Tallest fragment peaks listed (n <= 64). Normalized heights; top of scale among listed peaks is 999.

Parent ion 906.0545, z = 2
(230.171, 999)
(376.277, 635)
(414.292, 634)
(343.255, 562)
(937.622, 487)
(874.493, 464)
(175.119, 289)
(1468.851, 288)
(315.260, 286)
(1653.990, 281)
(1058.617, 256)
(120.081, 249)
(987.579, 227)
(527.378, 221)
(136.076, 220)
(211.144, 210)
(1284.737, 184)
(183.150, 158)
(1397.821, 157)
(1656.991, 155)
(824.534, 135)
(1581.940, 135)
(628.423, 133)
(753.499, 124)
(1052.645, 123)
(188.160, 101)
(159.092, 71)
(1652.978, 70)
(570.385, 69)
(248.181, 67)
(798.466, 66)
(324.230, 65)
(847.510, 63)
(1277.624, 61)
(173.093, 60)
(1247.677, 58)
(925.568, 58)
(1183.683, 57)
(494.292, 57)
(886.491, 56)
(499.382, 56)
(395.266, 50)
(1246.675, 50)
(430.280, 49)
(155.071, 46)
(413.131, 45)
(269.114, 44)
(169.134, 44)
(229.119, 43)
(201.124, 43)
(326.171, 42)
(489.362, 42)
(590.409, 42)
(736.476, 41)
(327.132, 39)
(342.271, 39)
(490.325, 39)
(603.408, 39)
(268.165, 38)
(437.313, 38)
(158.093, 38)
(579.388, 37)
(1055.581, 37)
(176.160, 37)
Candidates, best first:
1. [+229.1629]-LALTMDLAPLLLAAR, confident
Modified residues: a TMT 6/10/11-plex tag on the N-terminus; Calculated mass: 1810.0953 Da; Precursor mass error: -0.5 ppm; Matched intensity: 67%; Cleavages seen: 10 of 14; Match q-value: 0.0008; From protein: UPF0598 protein C8orf82 (C8orf82, Q6P1X6); Location: 200-214; Taxon: Homo sapiens; Measured neutral mass: 1810.094 Da; Order not fixed by the main ion series: P9-L11, L12-A14
Labelled peaks: 230.171 (whole tag), 414.292 (b2), 343.255 (b1), 937.622 (y9), 874.493 (b6), 175.119 (y1), 1468.851 (y14), 315.260 (a1), 1058.617 (b8), 987.579 (b7), 527.378 (b3), 211.144 (int PL), 1284.737 (y12), 183.150 (int PL-CO), 1397.821 (y13), 824.534 (y8), 628.423 (b4), 753.499 (y7), 1052.645 (y10), 324.230 (int PLL), 1183.683 (y11), 499.382 (a3), 395.266 (int LAPL), 430.280 (y4), 229.119 (int DL), 201.124 (int DL-CO), 736.476 (y7-NH3), 437.313 (int PLLL), 158.093 (y1-NH3), 579.388 (int PLLLAA)

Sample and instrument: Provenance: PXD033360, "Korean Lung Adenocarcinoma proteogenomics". The sample was taken from Homo sapiens. Recorded for this sample: material: lung tissue; clinical group: never-smoker lung adenocarcinoma without EGFR or ALK alteration; extract: tryptic peptides, high-pH reversed-phase fraction, global proteome; fraction: 7. Peptides were produced with trypsin as the protease. Setup: Q Exactive, HCD.